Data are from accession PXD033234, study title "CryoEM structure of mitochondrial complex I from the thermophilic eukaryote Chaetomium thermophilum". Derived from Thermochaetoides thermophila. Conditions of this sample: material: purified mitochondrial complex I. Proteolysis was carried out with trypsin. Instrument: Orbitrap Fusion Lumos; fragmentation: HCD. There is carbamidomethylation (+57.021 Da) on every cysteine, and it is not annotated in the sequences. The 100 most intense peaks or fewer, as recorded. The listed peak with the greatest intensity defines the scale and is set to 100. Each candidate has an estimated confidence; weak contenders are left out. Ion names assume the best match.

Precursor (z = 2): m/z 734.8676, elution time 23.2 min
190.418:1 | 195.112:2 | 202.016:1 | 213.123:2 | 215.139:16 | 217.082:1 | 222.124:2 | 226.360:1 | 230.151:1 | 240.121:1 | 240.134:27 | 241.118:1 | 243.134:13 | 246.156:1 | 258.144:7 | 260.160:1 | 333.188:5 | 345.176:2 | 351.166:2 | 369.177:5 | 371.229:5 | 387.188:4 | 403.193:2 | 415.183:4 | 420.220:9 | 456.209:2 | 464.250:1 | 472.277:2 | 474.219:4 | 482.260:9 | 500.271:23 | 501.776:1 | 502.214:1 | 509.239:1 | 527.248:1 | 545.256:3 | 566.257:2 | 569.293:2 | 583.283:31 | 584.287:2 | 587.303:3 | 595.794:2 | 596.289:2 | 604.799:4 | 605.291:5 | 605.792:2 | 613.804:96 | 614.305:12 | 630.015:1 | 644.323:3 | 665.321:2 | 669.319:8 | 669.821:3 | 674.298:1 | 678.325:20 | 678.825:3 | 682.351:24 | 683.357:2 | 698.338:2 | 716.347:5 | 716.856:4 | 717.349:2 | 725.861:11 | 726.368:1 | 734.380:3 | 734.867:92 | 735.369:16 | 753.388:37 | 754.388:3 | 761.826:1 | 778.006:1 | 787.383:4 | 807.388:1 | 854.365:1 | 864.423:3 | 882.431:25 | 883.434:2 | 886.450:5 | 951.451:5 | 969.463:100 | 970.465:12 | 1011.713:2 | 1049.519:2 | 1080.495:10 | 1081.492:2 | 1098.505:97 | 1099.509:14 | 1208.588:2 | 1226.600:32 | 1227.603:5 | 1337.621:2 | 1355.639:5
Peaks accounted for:
y9	969.463
y10	1098.505
y11 2+	613.804
precursor 2+	734.867
y7	753.388
y11	1226.600
y5	583.283
internal EK-H2O	240.134
y8	882.431
y6	682.351
b4	500.271
y12 2+	678.325
precursor 2+ 13C	735.369
a2	215.139
y10 13C	1099.509
b2	243.134
y9 13C	970.465
y11 2+ 13C	614.305
precursor-H2O 2+	725.861
y10-H2O	1080.495
y4	420.220
b4-H2O	482.260
y12-H2O 2+	669.319
internal EK	258.144
y11 13C	1227.603
b8	886.450
y9-H2O	951.451
y12	1355.639
b3	371.229
b6	716.347
y11-NH3 2+	605.291
internal EKE-H2O	369.177
y3	333.188
internal EKE	387.188
y11-H2O 2+	604.799
internal EKES	474.219
b7	787.383
y12 2+ 13C	678.825
b5	587.303
y12-H2O 2+ 13C	669.821
y7 13C	754.388
y8-H2O	864.423
y5-NH3	566.257
y10-H2O 13C	1081.492
b5-H2O	569.293
y8 13C	883.434
y11-H2O	1208.588
a4	472.277
internal KES	345.176
y12-H2O	1337.621
b9	1049.519
b6 13C	717.349
y6 13C	683.357
y6-NH3	665.321
y4-NH3	403.193
y11-NH3 2+ 13C	605.792
y5 13C	584.287
b6-H2O	698.338
precursor-H2O 2+ 13C	726.368
internal EK-CO	230.151
y2	246.156
internal ES	217.082
Peptide matches:
1. IEKESEAVYSSAR: 0.99
Modified residues: none
Elemental formula: C62H101N17O24
Theoretical neutral mass: 1467.7205 Da
Organism: Chaetomium thermophilum
Precursor neutral mass: 1467.721 Da